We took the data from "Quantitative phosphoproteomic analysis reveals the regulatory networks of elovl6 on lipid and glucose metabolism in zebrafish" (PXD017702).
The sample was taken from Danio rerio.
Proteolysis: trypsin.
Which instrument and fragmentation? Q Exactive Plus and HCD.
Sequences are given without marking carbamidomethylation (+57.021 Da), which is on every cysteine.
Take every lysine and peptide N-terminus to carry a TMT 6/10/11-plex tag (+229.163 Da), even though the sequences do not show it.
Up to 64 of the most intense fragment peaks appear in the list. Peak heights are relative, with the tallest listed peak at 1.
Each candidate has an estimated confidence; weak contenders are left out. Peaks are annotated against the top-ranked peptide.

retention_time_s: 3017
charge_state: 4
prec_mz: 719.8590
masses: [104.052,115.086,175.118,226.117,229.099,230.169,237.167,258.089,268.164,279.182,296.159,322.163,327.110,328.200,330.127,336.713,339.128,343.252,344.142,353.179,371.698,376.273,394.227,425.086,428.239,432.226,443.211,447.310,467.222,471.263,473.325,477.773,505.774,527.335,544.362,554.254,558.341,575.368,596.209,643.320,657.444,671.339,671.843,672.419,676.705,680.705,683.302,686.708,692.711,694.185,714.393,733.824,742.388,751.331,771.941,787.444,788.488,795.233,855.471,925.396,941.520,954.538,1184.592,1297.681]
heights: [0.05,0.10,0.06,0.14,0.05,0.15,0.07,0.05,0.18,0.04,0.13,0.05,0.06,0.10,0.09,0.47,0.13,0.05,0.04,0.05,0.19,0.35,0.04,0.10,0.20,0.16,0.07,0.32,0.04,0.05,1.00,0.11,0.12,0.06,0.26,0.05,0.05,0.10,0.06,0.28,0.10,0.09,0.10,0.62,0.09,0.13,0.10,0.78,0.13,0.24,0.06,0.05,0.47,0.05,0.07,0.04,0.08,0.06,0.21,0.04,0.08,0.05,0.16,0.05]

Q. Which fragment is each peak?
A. internal PQ = 226.12; whole tag = 230.17; internal PC = 258.09; y4-NH3 2+ = 328.20; internal VDD = 330.13; y4 2+ = 336.71; internal DDL = 344.14; y1 = 376.27; y5 2+ = 394.23; internal PCS[Phospho] = 425.09; b2 = 432.23; internal IVDD = 443.21; y2 = 447.31; y7 2+ = 471.26; y8-H3PO4 2+ = 505.77; y3-NH3 = 558.34; y3 = 575.37; b4 = 643.32; y4 = 672.42; y10 2+ = 683.30; internal PCS[Phospho]PGD = 694.19; a5 = 714.39; y11 2+ = 733.82; b5 = 742.39; y5 = 787.44; b6 = 855.47; y7 = 941.52; b7 = 954.54; b9 = 1184.59; b10 = 1297.68

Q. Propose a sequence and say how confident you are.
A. SDPNVIVDDLLTPCS[Phospho]PGDPQAK
Chance of being right: 0.98
Other possibilities: none

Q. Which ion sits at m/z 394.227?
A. The ion y5 2+ gives the peak at m/z 394.227; it corresponds to the last 5 residues (DPQAK), charge 2+.